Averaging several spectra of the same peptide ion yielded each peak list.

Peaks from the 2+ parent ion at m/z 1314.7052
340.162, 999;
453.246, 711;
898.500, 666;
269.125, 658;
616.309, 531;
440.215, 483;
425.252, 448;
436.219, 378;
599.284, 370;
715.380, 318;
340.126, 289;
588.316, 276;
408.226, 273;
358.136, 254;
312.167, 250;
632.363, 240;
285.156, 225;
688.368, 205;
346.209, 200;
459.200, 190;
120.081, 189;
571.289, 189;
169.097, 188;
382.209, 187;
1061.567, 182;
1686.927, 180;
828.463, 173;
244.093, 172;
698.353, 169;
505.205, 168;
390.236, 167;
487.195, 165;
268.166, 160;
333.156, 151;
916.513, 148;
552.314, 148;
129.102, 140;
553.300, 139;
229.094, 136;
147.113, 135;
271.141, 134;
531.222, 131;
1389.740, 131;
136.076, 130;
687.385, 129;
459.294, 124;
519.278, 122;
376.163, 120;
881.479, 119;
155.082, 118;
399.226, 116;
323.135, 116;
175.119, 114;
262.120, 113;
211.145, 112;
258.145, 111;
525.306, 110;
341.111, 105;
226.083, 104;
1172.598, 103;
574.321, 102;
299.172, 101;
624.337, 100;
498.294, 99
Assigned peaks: 129.102 is y1-H2O; 136.076 is immonium Y; 147.113 is y1; 155.082 is b2; 211.145 is internal PL; 258.145 is y2-NH3; 269.125 is b3; 299.172 is internal NAL; 312.167 is a4; 323.135 is b4-NH3; 340.162 is b4; 346.209 is y3; 399.226 is internal PSTL; 425.252 is a5; 436.219 is b5-NH3; 440.215 is internal PLND; 453.246 is b5; 459.294 is y4; 498.294 is internal PSTLV; 553.300 is internal PLNDI; 574.321 is y5; 588.316 is a6; 599.284 is b6-NH3; 616.309 is b6; 624.337 is internal PLNDIA; 687.385 is a7; 688.368 is y6; 698.353 is b7-NH3; 715.380 is b7; 828.463 is b8; 881.479 is y8-NH3; 898.500 is y8; 1061.567 is y9; 1172.598 is y10-NH3
Proposed peptide: PGNALYVINPSTLVQYPLNDIAQK
Probability: 98%
Molecular formula: C120H190N30O36
Monoisotopic mass: 2627.3959 Da
Intensity explained: 64%
Bonds covered: 14 of 23
Protein: Uncharacterized protein YebY (yebY, P64506)
Location: 50-73
Species: Escherichia coli

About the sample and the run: Source organism: Escherichia coli. Fragmentation technique: HCD.